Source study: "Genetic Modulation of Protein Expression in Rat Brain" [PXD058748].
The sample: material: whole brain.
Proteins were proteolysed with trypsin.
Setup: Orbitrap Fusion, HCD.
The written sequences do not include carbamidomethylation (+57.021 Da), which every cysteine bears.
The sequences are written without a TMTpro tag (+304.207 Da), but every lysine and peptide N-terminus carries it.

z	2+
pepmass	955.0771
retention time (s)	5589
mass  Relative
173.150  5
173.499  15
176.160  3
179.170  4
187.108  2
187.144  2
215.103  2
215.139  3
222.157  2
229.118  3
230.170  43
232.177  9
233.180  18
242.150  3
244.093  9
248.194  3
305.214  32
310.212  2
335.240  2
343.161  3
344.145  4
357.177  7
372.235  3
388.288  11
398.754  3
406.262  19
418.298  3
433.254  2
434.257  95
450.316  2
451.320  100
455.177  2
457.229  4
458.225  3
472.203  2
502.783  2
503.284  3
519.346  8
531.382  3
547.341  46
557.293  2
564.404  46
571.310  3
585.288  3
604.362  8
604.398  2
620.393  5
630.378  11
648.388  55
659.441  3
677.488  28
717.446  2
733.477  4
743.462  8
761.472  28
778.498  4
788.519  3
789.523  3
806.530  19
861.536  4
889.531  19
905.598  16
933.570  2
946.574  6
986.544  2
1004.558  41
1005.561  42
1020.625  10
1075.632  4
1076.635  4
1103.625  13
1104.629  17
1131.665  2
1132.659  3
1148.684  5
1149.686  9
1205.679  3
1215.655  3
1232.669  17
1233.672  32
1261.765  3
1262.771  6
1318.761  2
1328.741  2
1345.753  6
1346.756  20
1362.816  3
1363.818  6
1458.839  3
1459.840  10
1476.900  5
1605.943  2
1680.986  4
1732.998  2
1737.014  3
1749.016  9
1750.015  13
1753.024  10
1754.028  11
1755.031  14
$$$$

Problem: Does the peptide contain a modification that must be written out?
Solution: Nope.

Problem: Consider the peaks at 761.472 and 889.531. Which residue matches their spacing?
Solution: The spacing of 128.059 matches glutamine (Q), whose residue mass is 128.059.

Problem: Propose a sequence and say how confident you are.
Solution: ELTLQDVELLK (0.99)

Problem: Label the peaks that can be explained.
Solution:
- y1+, 451.320
- y2+, 564.404
- y3+, 677.488
- y4+, 806.530
- y5+, 905.598
- y6+, 1020.625
- y7+, 1148.684
- y8+, 1261.765
- y9+, 1362.816
- b1+, 434.257
- b2+, 547.341
- b3+, 648.388
- b4+, 761.472
- b5+, 889.531
- b6+, 1004.558
- b7+, 1103.625
- b8+, 1232.669
- b9+, 1345.753
- b10+, 1458.839
- y4-H2O+, 788.519
- y7-NH3+, 1131.665
- b3-H2O+, 630.378
- b4-H2O+, 743.462
- b6-H2O+, 986.544
- a1+, 406.262
- a2+, 519.346
- a3+, 620.393
- a4+, 733.477
- a5+, 861.536
- a7+, 1075.632
- internal-DV-CO, 187.108
- internal-LT-CO, 187.144
- internal-DV, 215.103
- internal-LT, 215.139
- internal-VE, 229.118
- internal-LQ, 242.150
- internal-QD, 244.093
- internal-QDV, 343.161
- internal-DVE, 344.145
- internal-LQD, 357.177
- internal-DVEL, 457.229
- internal-TLQD, 458.225
- internal-QDVE, 472.203
- intact tag, 305.214
- b6+ 13C, 1005.561
- a7+ 13C, 1076.635
- b7+ 13C, 1104.629

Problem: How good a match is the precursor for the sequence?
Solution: The calculated m/z comes out at 955.0787, for an error of -1.7 ppm.